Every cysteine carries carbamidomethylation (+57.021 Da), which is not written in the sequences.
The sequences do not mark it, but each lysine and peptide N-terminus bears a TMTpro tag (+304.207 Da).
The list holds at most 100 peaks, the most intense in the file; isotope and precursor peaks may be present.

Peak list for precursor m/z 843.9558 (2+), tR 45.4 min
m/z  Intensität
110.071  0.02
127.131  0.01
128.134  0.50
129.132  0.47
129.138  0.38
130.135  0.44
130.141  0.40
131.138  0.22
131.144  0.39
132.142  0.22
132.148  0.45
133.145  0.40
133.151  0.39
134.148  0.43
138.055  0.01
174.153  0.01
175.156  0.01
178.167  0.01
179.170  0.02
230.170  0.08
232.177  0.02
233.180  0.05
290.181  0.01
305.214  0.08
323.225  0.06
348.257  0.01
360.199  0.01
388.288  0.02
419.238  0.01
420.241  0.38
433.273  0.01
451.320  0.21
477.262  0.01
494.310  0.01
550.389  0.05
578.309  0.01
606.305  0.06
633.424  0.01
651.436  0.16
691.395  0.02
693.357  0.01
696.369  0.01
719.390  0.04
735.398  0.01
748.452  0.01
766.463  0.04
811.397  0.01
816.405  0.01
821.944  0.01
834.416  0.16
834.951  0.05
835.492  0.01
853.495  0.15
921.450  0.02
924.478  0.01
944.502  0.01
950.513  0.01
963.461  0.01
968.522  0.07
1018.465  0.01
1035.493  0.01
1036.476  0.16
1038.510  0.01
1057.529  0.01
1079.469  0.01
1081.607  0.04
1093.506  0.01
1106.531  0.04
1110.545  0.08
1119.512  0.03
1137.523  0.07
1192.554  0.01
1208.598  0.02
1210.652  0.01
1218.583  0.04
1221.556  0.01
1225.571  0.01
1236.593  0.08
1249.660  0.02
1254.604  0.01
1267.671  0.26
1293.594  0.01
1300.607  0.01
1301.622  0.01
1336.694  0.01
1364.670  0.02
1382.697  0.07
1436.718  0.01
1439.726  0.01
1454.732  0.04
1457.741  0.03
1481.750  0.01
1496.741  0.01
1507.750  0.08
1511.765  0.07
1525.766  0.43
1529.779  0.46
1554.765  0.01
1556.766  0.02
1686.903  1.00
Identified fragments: 1686.903 p+, 128.134 reporter, 129.132 reporter, 132.148 reporter, 130.135 reporter, 134.148 reporter, 130.141 reporter, 133.145 reporter, 131.144 reporter, 133.151 reporter, 420.241 b1+, 129.138 reporter, 1267.671 y9+, 131.138 reporter, 132.142 reporter, 451.320 y1+, 1036.476 b7+, 651.436 y3+, 834.416 b5+, 853.495 y5+, 1236.593 b9+, 305.214 tag ion, 1137.523 b8+, 968.522 y6+, 606.305 b3+, 834.951 p-H2O++, 550.389 y2+, 719.390 b4+, 1081.607 y7+, 766.463 y4+, 1218.583 b9-H2O+, 1119.512 b8-H2O+, 1249.660 y9-H2O+, 921.450 b6+, 1208.598 a9+, 691.395 a4+, 477.262 b2+, 1210.652 y8+, 578.309 a3+, 1018.465 b7-H2O+, 816.405 b5-H2O+, 127.131 reporter, 835.492 y5-H2O+, 950.513 y6-H2O+, 748.452 y4-H2O+, 633.424 y3-H2O+
Plausible peptides: {"N[+0.9840]GEIDSDTVK": 0.99}
Modified residues: deamidation on N1 | Formula: C59[13C]14H121N13[15N]4O27 | Mass error: +0.1 ppm | Bond coverage: 9 of 9 | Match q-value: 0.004 | Source protein: ATP-dependent 6-phosphofructokinase, platelet type (Pfkp, P47860) | Residues: 151-160 | Observed mass: 1685.897 Da

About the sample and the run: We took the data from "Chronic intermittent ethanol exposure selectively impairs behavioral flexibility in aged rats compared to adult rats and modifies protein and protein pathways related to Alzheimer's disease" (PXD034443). The sample was prepared from Rattus norvegicus. Protease for the digest: trypsin. Spectrometer: Q Exactive HF.